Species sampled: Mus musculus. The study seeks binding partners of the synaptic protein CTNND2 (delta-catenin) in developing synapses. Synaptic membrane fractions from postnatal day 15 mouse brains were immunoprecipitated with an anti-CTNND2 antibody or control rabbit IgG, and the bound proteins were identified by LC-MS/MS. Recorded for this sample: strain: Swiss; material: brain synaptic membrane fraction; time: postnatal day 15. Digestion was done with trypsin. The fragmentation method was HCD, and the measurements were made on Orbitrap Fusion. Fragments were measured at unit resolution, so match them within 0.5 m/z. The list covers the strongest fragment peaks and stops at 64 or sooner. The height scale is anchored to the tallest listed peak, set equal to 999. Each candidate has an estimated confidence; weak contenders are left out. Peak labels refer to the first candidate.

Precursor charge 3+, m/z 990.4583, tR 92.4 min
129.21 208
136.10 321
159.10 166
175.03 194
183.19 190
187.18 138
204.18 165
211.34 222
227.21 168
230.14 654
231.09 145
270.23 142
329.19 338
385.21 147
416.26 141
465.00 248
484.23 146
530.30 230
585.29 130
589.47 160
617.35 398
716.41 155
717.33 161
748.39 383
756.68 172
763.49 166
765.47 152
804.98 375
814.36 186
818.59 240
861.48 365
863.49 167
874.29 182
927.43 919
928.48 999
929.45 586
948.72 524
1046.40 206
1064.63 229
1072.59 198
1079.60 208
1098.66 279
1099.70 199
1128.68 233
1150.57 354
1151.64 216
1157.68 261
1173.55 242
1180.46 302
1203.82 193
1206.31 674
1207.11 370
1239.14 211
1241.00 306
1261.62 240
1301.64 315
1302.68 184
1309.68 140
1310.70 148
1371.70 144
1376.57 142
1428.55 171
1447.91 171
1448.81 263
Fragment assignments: y1+ at 175.03 | y3+ at 416.26 | y4+ at 530.30 | y5+ at 617.35 | y6+ at 748.39 | y7+ at 861.48 | y9+ at 1079.60 | y10+ at 1180.46 | y11+ at 1309.68 | b8+ at 814.36 | b9+ at 927.43 | b14+ at 1428.55 | b15++ at 765.47
First choice: HSSGNSMLLPSMSVTMETSMIMSNIQR
Confidence: 99%
Chemical formula: C120H205N35O42S5
Error: -1.8 ppm
Explained intensity: 22%
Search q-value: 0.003
Residues whose order the peaks leave open: H1-L8, P10-V14, S19-M20, I25-Q26